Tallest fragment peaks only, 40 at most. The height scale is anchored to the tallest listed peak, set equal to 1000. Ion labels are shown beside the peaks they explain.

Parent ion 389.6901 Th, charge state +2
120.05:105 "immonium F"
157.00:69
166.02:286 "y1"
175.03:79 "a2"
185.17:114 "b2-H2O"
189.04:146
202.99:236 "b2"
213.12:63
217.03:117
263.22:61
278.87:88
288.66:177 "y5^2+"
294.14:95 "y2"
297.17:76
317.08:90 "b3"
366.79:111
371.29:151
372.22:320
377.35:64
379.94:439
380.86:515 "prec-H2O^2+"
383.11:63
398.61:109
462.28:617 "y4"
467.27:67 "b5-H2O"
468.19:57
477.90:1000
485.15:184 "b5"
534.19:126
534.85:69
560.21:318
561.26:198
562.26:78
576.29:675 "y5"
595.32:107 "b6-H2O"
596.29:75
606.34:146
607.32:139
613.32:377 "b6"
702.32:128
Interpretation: SDNPAKF
How sure: highly likely, 95%
Also possible: none in contention
PTMs: none | Elemental formula: C34H51N9O12 | Theoretical neutral mass: 777.3657 Da | Bonds covered: 4 of 6 | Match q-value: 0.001 | Protein's organism: Bacillus subtilis | Precursor neutral mass: 777.366 Da | Termini: one end was not made by the enzyme | Residues the ladder does not order: S1-D2, P4-A5

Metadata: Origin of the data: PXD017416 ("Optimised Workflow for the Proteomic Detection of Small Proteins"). The sample was sourced from Bacillus subtilis subsp. subtilis str. 168. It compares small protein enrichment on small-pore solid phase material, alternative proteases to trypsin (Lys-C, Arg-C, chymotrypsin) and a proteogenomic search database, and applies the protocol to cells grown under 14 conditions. Experimental condition: strain: 168 trp+; material: cells (intracellular proteins); extract: Arg-C digest; method: LTQ Orbitrap Elite, CID. Protein cleavage by trypsin. Fragmentation was carried out by CID. MS2 resolution: low (0.5 m/z tolerance).